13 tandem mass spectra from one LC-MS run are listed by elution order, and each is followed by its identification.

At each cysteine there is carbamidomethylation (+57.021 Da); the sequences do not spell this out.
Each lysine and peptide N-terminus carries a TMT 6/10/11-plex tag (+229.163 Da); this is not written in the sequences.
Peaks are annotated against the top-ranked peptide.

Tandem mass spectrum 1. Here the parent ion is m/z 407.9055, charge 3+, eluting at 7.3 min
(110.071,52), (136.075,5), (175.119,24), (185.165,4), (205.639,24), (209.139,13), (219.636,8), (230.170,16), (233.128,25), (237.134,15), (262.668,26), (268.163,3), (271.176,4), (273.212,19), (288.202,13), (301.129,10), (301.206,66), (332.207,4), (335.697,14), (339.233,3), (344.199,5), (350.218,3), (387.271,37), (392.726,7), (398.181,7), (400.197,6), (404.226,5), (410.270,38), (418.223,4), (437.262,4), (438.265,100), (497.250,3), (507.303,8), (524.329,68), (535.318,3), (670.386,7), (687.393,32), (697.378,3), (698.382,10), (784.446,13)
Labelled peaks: y1 +R 175.119, y2 +I 288.202, y3 +V 387.271, y4 +H 524.329, y4++ 262.668, y5 +Y 687.393, y5++ 344.199, y6 +P 784.446, y6++ 392.726, b1 +A 301.206, b2 +H 438.265, b2++ 219.636, b3 +P 535.318, b3++ 268.163, b4 +Y 698.382, b5++ +H 418.223, y2-NH3 271.176, y4-NH3 507.303, a1 273.212, a2 410.270, a4 670.386, internal HV-CO 209.139, internal HV 237.134, internal YH 301.129, internal HVI 350.218, internal HPY 398.181, internal YHV 400.197, internal PYHV 497.250, imm H 110.071, imm Y 136.075, whole tag 230.170
Proposed peptide: AHPYHVIR
Probability correct: 99%
Bond coverage: 7 of 7; Taxon: Chaetomium thermophilum; Residues the ladder does not order: none

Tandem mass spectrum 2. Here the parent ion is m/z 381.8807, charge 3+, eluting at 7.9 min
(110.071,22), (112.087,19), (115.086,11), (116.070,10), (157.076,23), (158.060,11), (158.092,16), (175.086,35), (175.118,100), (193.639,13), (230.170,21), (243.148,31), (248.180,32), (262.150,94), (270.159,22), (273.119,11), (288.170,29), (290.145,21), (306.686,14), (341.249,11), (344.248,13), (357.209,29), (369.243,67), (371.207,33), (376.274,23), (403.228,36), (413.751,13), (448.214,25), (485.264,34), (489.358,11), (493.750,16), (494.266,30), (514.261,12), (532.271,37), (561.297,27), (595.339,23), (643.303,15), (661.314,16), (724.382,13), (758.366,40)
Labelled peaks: y1 +R 175.118, y2 +D 290.145, y3 +L 403.228, y4 +E 532.271, y5 +E 661.314, y6 +P 758.366, b1++ +R 193.639, b3++ +PE 306.686, b4++ +E 371.207, b6++ +LD 485.264, y1-NH3 158.092, y2-NH3 273.119, y4-H2O 514.261, y5-H2O 643.303, b3-NH3 595.339, b4-NH3 724.382, imm R-NH3 112.087, whole tag 230.170
Proposed peptide: RPEELDR
Probability correct: 99%
Bond coverage: 6 of 6; Taxon: Chaetomium thermophilum; Residues the ladder does not order: none

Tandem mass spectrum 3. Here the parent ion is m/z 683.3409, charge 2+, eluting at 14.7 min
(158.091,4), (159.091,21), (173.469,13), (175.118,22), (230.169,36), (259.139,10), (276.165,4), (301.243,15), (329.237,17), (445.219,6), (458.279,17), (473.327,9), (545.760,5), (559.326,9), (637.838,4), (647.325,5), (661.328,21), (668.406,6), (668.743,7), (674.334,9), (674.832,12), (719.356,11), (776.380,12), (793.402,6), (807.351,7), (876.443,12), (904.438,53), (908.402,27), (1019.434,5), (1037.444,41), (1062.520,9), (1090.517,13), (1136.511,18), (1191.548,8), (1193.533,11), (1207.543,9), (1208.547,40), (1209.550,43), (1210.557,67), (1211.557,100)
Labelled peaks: y1 +R 175.118, y2 +T 276.165, y5 +GQW 647.325, y6 +C 807.351, y7 +T 908.402, y8 +E 1037.444, b1 +V 329.237, b2 +E 458.279, b3 +T 559.326, b4 +C 719.356, b5 +G 776.380, b6 +Q 904.438, b7 +W 1090.517, y1-NH3 158.091, y2-NH3 259.139, y3-NH3 445.219, y8-H2O 1019.434, a1 301.243, a6 876.443, a7 1062.520, p-H2O++ 674.334, p-NH3++ 674.832, imm W 159.091, whole tag 230.169
Proposed peptide: VETCGQWTR
Probability correct: 99%
Bond coverage: 8 of 8; Taxon: Chaetomium thermophilum; Residues the ladder does not order: none

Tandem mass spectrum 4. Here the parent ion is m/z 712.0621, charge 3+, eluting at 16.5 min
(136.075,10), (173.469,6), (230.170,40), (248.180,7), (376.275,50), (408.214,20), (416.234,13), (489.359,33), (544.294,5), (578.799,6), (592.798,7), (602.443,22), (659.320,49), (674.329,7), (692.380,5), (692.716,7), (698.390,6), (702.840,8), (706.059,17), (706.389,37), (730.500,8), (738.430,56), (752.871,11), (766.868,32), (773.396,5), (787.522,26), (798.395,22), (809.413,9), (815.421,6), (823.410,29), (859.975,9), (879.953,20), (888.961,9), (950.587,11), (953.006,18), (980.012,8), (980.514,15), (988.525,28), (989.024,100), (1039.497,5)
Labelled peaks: y1 +K 376.275, y2 +I 489.359, y3 +L 602.443, y4 +Q 730.500, y5 +G 787.522, y6 +Y 950.587, y11++ 738.430, y13++ +QD 859.975, b2 +GE 416.234, b3 +Q 544.294, b4 +D 659.320, b5 +R 815.421, b5++ 408.214, b9++ 592.798, b10++ +Y 674.329, b11++ +G 702.840, b12++ +Q 766.868, b13++ +L 823.410, b14++ +I 879.953, b5-NH3 798.395, b8-NH3 1039.497, p-H2O+++ 706.059, p-NH3+++ 706.389, imm Y 136.075, whole tag 230.170
Proposed peptide: GEQDRPGSQYGQLIK
Probability correct: 99%
Bond coverage: 10 of 14; Taxon: Chaetomium thermophilum; Residues the ladder does not order: G1-E2, P6-Q9

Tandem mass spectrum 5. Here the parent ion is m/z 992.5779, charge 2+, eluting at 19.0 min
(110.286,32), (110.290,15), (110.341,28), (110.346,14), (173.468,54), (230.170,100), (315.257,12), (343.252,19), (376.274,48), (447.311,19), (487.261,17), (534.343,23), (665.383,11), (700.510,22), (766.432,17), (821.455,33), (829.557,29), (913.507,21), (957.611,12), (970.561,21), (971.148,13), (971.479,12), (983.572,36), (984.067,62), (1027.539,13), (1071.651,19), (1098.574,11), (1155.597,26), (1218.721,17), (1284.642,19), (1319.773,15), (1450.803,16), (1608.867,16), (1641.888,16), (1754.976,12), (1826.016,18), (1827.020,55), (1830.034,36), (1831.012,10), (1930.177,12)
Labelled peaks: y1 +K 376.274, y2 +A 447.311, y3 +S 534.343, y4 +M 665.383, y5 +T 766.432, y6 +F 913.507, y7 +N 1027.539, y8 +A 1098.574, y9 +G 1155.597, y10 +E 1284.642, y11 +K 1641.888, y11++ 821.455, b1 +I 343.252, b2 +K 700.510, b3 +E 829.557, b5 +GA 957.611, b6 +N 1071.651, b7 +F 1218.721, b8 +T 1319.773, b9 +M 1450.803, b11 +SA 1608.867, a1 315.257, p-H2O++ 983.572, p-NH3++ 984.067, whole tag 230.170
Proposed peptide: IKEGANFTMSAK
Probability correct: 99%
Bond coverage: 11 of 11; Taxon: Chaetomium thermophilum; Residues the ladder does not order: none

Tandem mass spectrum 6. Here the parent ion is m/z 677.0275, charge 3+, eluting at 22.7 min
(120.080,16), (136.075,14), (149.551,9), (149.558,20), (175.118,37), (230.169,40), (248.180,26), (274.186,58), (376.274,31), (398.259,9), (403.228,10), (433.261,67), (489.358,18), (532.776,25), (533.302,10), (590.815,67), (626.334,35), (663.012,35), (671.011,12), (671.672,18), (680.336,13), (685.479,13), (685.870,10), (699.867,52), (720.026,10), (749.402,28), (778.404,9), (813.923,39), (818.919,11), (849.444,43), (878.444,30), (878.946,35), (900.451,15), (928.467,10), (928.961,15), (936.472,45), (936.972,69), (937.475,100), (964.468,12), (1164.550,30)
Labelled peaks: y1 +R 175.118, y2 +V 274.186, y3 +E 403.228, y6 +FVE 778.404, y7 +A 849.444, y8 +D 964.468, y10 +AE 1164.550, y12++ +KD 818.919, b3++ +YKD 433.261, b5++ +AE 533.302, b6++ +D 590.815, b7++ +A 626.334, b8++ +F 699.867, b9++ +V 749.402, b10++ +E 813.923, b11++ +E 878.444, imm F 120.080, imm Y 136.075, whole tag 230.169, b11++ M+1 878.946
Proposed peptide: YKDAEDAFVEEVR
Probability correct: 99%
Bond coverage: 10 of 12; Taxon: Chaetomium thermophilum; Residues the ladder does not order: K2-D3, A4-E5

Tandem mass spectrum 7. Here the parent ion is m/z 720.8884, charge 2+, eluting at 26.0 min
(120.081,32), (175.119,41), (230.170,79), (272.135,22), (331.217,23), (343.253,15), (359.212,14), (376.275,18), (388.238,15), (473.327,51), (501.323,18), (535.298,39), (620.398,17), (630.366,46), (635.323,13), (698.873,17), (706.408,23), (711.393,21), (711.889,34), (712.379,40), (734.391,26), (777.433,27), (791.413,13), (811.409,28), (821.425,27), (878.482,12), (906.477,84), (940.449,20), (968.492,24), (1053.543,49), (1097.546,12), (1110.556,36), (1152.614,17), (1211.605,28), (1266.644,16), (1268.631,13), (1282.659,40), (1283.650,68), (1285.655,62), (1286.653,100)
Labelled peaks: y1 +R 175.119, y4 +FVN 535.298, y6 +FE 811.409, y7 +E 940.449, y9 +GI 1110.556, b1 +T 331.217, b2 +G 388.238, b3 +I 501.323, b4 +E 630.366, b5 +F 777.433, b6 +E 906.477, b7 +F 1053.543, b8 +V 1152.614, b9 +N 1266.644, y2-NH3 272.135, a3 473.327, a6 878.482, p-H2O++ 711.889, p-NH3++ 712.379, imm F 120.081, whole tag 230.170
Proposed peptide: TGIEFEFVNR
Probability correct: 99%
Bond coverage: 9 of 9; Taxon: Chaetomium thermophilum; Residues the ladder does not order: none
Probably mixed in: EFESVFPK, 2+, precursor 720.91. Ions: y1 376.275, y3 620.398, b3 635.323, b5 821.425, b6 968.492

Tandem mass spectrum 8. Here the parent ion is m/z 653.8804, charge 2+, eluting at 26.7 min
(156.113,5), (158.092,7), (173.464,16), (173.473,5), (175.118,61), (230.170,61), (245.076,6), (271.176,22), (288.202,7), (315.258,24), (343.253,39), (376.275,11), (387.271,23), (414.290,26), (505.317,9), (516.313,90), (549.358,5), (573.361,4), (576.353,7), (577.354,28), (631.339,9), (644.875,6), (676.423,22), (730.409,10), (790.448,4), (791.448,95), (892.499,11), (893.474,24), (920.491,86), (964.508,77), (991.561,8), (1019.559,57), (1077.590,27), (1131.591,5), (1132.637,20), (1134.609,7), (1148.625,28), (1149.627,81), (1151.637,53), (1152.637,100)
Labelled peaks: y1 +R 175.118, y2 +I 288.202, y3 +V 387.271, y4 +E 516.313, y5 +D 631.339, y6 +V 730.409, y7 +Y 893.474, y8 +A 964.508, b1 +L 343.253, b2 +A 414.290, b3 +Y 577.354, b4 +V 676.423, b5 +D 791.448, b6 +E 920.491, b7 +V 1019.559, b8 +I 1132.637, y1-NH3 158.092, y2-NH3 271.176, a1 315.258, a3 549.358, a6 892.499, a7 991.561, p-H2O++ 644.875, internal DE 245.076, whole tag 230.170
Proposed peptide: LAYVDEVIR
Probability correct: 99%
Bond coverage: 8 of 8; Taxon: Chaetomium thermophilum; Residues the ladder does not order: none

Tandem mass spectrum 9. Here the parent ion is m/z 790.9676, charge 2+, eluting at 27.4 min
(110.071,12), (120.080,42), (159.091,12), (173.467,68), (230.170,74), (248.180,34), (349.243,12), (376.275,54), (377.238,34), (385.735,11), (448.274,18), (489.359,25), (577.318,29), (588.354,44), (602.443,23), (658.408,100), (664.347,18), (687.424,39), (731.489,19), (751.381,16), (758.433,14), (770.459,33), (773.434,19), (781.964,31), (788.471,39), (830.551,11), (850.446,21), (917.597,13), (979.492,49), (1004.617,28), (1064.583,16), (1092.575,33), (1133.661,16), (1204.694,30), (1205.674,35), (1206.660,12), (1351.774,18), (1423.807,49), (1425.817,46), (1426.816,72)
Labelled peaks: y1 +K 376.275, y2 +L 489.359, y3 +L 602.443, y4 +E 731.489, y5 +V 830.551, y7 +SS 1004.617, y8 +E 1133.661, y9 +A 1204.694, b1 +F 377.238, b2 +A 448.274, b3 +E 577.318, b4 +S 664.347, b5 +S 751.381, b6 +V 850.446, b7 +E 979.492, b8 +L 1092.575, a1 349.243, a8 1064.583, p-H2O++ 781.964, imm F 120.080, whole tag 230.170
Proposed peptide: FAESSVELLK
Probability correct: 99%
Bond coverage: 9 of 9; Taxon: Chaetomium thermophilum; Residues the ladder does not order: none

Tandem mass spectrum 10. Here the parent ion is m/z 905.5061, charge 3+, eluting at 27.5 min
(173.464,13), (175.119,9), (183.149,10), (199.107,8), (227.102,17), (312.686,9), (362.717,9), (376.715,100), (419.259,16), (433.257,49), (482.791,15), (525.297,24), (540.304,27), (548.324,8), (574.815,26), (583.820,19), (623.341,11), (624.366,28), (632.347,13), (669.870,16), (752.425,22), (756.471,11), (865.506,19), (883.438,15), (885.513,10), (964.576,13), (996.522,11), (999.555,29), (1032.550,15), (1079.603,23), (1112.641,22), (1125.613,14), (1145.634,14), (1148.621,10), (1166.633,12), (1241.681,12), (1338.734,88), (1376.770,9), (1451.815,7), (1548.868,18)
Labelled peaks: y1 +R 175.119, y6 756.471, y7 +E 885.513, y8 +N 999.555, y9 +I 1112.641, y10 +E 1241.681, y11 +P 1338.734, y11++ 669.870, y12 +L 1451.815, y13 +P 1548.868, b3 +GTH 525.297, b4 +V 624.366, b4++ 312.686, b5 +Q 752.425, b5++ 376.715, b6 +I 865.506, b6++ 433.257, b7 +V 964.576, b7++ 482.791, b8 +D 1079.603, b8++ 540.304, b9 +S 1166.633, b9++ 583.820, b10++ +P 632.347, b11 +L 1376.770, b9-H2O 1148.621, b9-H2O++ 574.815, b10-H2O++ 623.341, internal PE-CO 199.107, internal PE 227.102
Proposed peptide: GTHVQIVDSPLPEINENQLLIR
Probability correct: 99%
Bond coverage: 15 of 21; Taxon: Chaetomium thermophilum; Residues the ladder does not order: G1-H3, N17-I21

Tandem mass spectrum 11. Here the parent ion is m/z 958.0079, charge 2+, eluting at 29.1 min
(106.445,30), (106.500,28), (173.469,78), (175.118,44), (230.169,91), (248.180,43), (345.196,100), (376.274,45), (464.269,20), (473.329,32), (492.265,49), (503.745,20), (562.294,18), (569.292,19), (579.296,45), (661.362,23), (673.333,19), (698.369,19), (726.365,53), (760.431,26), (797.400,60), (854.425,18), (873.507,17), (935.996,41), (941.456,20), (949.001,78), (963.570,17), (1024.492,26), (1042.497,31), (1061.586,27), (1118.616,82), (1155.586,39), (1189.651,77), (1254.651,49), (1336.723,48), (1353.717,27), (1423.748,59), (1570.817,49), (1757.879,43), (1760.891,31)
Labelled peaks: y1 +R 175.118, y5 562.294, y6 +V 661.362, y7 +V 760.431, y8 +L 873.507, y10 +ST 1061.586, y11 +G 1118.616, y12 +A 1189.651, y13 +F 1336.723, y14 +S 1423.748, y15 +F 1570.817, b1 +D 345.196, b2 +F 492.265, b3 +S 579.296, b4 +F 726.365, b5 +A 797.400, b6 +G 854.425, b7 +S 941.456, b8 +T 1042.497, b9 +L 1155.586, b10 +V 1254.651, b11 +V 1353.717, b8-H2O 1024.492, a2 464.269, a4 698.369, p-H2O++ 949.001, whole tag 230.169
Proposed peptide: DFSFAGSTLVVQATSR
Probability correct: 99%
Bond coverage: 12 of 15; Taxon: Chaetomium thermophilum; Residues the ladder does not order: Q12-S15

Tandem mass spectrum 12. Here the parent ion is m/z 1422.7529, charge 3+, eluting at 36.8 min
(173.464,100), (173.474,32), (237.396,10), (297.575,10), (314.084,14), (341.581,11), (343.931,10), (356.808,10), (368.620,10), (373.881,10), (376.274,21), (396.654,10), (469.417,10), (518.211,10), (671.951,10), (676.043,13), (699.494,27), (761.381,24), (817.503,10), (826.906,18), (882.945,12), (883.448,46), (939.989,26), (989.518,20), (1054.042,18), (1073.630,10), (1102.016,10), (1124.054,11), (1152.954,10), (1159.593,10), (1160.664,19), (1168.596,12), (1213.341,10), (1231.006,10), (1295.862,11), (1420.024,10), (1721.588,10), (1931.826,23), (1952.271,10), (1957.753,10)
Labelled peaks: y1 +K 376.274, y4 +PLL 699.494, y8 1073.630, y9 +S 1160.664, b3 +TKE 817.503, b10++ 761.381, b11++ +M 826.906, b12++ +I 883.448, b13++ +L 939.989, b14++ +V 989.518, b15++ +E 1054.042, b18++ +GTA 1168.596, b17-H2O++ 1124.054, b18-H2O++ 1159.593
Proposed peptide: TKEDSGVACDMILVEGTAIVNEAMLSGESTPLLK
Probability correct: 90%
Bond coverage: 12 of 33; Taxon: Chaetomium thermophilum; Residues the ladder does not order: T1-E3, D4-D10, G16-A18, I19-L25, G27-T30, P31-L33

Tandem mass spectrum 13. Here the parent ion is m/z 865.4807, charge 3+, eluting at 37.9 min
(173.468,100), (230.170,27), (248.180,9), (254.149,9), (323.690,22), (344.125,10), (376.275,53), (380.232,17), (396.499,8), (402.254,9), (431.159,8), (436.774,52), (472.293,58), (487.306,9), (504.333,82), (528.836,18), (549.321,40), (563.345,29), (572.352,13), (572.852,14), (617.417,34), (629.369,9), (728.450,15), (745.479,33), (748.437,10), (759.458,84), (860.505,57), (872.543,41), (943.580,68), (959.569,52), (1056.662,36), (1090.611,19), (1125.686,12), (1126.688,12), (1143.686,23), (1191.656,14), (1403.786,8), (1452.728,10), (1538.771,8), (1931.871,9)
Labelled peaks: y1 +K 376.275, y2 +Q 504.333, y3 +I 617.417, y4 +Q 745.479, y5 +D 860.505, y6 +V 959.569, y7 +M 1090.611, y8 +T 1191.656, y11 +SME 1538.771, b2 +TA 402.254, b3 +F 549.321, b5 +PL 759.458, b6 +L 872.543, b7 +A 943.580, b8 +L 1056.662, b9 +S 1143.686, b11 +ME 1403.786, y2-NH3 487.306, y4-NH3 728.450, b9-H2O 1125.686, whole tag 230.170, b9-H2O M+1 1126.688
Proposed peptide: TAFPLLALSMETMVDQIQK
Probability correct: 99%
Bond coverage: 15 of 18; Taxon: Chaetomium thermophilum; Residues the ladder does not order: T1-A2, P4-L5, M10-E11

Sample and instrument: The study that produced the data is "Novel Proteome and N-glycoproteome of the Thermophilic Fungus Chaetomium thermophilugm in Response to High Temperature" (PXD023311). Species of origin: Thermochaetoides thermophila. Conditions of this sample: strain: CGMCC 3.17990; material: mycelium; medium: CCM medium; time: 3 days growth; temperature: 30, 50 and 55 °C mixed in one TMT set; fraction: 2. Enzymatic digestion was performed using trypsin. Setup: Q Exactive Plus, HCD.